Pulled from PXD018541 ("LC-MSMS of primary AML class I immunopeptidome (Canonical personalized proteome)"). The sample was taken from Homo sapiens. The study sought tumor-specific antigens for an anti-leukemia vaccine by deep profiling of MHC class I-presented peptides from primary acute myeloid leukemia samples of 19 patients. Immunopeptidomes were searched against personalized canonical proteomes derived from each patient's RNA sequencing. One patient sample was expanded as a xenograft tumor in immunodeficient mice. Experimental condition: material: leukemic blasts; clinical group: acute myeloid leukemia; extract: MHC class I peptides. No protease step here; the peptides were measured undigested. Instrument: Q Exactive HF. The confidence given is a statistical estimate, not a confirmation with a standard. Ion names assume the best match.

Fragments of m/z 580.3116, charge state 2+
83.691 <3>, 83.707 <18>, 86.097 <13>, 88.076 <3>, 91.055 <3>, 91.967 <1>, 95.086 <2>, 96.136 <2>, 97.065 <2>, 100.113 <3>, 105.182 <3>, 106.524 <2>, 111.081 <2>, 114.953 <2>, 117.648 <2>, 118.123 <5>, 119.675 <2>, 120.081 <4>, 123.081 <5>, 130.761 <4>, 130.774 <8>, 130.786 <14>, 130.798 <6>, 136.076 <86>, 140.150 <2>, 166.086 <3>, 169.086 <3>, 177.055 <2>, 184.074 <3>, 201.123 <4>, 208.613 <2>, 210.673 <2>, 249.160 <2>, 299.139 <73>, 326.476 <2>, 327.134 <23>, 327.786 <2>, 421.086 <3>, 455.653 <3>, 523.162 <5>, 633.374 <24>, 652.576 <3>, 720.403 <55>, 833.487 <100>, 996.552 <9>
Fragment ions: y1 +F = 166.086; y5 = 633.374; y6 +S = 720.403; y7 +I = 833.487; y8 +Y = 996.552; b2 +YY = 327.134; a2 = 299.139; internal IS = 201.123; imm. L/I = 86.097; imm. F = 120.081; imm. Y = 136.076
Peptide: YYISPRITF
Certainty: likely, 80%
Alternative assignments: YYISPRLTF - unlikely, 15%
I/L variants: identical fragment masses.